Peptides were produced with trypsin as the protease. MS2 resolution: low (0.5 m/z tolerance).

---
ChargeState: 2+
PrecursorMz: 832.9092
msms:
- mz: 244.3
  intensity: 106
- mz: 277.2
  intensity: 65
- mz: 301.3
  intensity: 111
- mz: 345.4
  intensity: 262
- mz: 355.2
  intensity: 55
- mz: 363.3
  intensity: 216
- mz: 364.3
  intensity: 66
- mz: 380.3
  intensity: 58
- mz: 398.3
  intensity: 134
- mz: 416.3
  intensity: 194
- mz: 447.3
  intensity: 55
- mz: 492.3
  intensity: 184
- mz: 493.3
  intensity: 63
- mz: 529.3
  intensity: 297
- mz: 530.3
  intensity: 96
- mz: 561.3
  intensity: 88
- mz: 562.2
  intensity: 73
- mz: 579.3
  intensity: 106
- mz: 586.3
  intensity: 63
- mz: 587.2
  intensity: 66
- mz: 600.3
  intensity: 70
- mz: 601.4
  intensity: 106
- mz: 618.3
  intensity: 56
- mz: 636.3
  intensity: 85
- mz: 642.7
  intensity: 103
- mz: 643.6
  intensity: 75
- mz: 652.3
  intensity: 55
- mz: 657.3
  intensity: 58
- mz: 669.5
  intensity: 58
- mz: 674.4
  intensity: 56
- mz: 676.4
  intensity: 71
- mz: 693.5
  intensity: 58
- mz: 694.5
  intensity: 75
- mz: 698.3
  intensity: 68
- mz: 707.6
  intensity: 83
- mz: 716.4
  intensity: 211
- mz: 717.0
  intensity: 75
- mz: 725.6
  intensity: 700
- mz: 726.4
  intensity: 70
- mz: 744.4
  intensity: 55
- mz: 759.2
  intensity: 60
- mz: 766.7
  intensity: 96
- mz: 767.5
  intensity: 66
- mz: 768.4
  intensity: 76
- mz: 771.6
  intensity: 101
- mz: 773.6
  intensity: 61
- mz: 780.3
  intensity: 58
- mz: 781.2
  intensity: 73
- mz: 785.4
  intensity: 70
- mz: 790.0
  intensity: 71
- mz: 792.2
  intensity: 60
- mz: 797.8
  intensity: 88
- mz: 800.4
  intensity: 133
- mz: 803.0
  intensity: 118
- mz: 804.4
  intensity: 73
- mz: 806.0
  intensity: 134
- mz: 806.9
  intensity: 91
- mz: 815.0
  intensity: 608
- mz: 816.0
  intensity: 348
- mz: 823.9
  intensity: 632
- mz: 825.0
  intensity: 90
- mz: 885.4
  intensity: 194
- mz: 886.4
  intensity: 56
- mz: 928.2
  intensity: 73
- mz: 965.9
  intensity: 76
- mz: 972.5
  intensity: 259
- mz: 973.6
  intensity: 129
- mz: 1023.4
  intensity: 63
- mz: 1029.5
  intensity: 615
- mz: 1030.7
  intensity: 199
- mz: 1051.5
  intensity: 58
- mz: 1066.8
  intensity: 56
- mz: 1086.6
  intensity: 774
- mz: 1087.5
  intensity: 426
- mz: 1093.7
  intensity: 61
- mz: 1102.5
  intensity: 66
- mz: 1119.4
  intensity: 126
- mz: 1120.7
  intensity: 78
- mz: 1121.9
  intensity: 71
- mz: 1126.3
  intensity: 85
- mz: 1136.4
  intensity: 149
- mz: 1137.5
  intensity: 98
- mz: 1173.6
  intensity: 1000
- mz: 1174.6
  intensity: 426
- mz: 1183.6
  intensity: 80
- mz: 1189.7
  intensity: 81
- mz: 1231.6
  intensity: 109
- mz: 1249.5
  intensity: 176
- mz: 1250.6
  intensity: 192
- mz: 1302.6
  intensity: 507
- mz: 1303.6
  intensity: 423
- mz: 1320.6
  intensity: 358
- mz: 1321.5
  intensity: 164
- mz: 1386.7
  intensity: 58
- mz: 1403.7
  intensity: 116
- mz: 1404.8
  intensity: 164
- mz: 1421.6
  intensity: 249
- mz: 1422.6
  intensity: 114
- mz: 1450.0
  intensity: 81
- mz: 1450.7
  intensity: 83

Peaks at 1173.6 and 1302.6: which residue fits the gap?
The match is glutamate (E): gap 129.0, residue mass 129.0.

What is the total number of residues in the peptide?
It has 16 residues.

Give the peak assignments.
244.3 (y(2) +PK), 416.3 (y(4) +AT), 529.3 (y(5) +I), 771.6 (y(7) +EI), 885.4 (y(8) +N), 972.5 (y(9) +S), 1029.5 (y(10) +G), 1086.6 (y(11) +G), 1173.6 (y(12) +S), 587.2 (y(12)(2+)), 1302.6 (y(13) +E), 725.6 (y(14)(2+) +F), 363.3 (b(3) +NTF), 492.3 (b(4) +E), 579.3 (b(5) +S), 636.3 (b(6) +G), 780.3 (b(8) +GS), 1023.4 (b(10) +NE), 1136.4 (b(11) +I), 1249.5 (b(12) +I), 1320.6 (b(13) +A), 1421.6 (b(14) +T), 398.3 (y(4)-18), 716.4 (y(14)-18(2+)), 561.3 (b(5)-18), 618.3 (b(6)-18), 1119.4 (b(11)-17), 1231.6 (b(12)-18), 823.9 (precursor-18(2+)), 364.3 (b(3) iso1), 493.3 (b(4) iso1), 530.3 (y(5) iso1), 886.4 (y(8) iso1), 973.6 (y(9) iso1), 1030.7 (y(10) iso1), 1087.5 (y(11) iso1), 1137.5 (b(11) iso1), 1174.6 (y(12) iso1), 1303.6 (y(13) iso1), 1321.5 (b(13) iso1), 1422.6 (b(14) iso1)

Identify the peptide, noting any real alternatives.
NTFESGGSNEIIATPK
Reliability: near certain, 99%
Next best: none in contention

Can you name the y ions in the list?
y2, y4, y5, y7, y8, y9, y10, y11, y12, y13 and y14.

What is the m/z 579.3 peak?
The peak at m/z 579.3 is the ion b(5), which here means the first 5 residues (NTFES), charge 1+.

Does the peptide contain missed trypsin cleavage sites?
The peptide contains none.

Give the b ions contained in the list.
b3, b4, b5, b6, b8, b10, b11, b12, b13 and b14.